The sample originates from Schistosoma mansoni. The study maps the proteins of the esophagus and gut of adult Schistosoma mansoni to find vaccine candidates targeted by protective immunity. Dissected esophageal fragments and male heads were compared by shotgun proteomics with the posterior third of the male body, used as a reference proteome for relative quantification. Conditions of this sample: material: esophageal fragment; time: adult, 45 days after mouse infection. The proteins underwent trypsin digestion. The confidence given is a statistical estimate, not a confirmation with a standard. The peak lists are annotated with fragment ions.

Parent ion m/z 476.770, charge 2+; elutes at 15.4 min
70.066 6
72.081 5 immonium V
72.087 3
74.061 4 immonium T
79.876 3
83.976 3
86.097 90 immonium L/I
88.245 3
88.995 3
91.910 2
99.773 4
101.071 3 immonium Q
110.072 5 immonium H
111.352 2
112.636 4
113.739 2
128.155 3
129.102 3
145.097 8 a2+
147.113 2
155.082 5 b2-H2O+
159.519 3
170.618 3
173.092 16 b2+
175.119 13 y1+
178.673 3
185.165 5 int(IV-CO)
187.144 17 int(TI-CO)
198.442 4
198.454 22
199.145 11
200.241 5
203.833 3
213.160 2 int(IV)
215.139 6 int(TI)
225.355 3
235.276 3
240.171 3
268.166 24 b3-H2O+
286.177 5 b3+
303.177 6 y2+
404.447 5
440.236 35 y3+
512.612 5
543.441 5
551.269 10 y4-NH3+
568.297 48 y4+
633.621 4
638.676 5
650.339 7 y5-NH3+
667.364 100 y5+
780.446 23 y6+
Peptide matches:
* ATIVQHQR, probability 99%
Calculated monoisotopic mass: 951.5250 Da
Backbone bonds with an ion: 6 of 7
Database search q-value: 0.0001
Order not fixed by the main ion series: A1-T2